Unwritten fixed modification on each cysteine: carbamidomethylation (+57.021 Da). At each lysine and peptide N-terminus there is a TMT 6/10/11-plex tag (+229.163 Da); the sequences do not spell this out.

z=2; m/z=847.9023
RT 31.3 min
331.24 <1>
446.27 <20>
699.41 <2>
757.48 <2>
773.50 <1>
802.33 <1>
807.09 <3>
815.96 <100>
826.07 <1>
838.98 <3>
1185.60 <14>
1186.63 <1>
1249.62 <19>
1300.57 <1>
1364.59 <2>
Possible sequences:
1. TN[+0.9840]GM[+15.9949]CSVCYK [weak]
Precursor neutral mass: 1693.790 Da
Explained peaks:
b1	331.24
b2	446.27
y3	699.41
precursor-H2O^2	838.98
y8	1249.62
y9	1364.59

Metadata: The specimen is from Homo sapiens. Experimental condition: run type: fraction series; strain: Jurkat; material: cells; health: T-cell acute lymphoblastic leukemia cell line; time: 4 hours; tmt channels: vehicle (DMSO) x3, ALV1 1 µM, ALV2 1 µM; fraction: 8. Digested with trypsin. How were the spectra acquired? On Orbitrap Fusion Lumos, using CID. Fragment masses are of low resolution, good to about 0.5 m/z.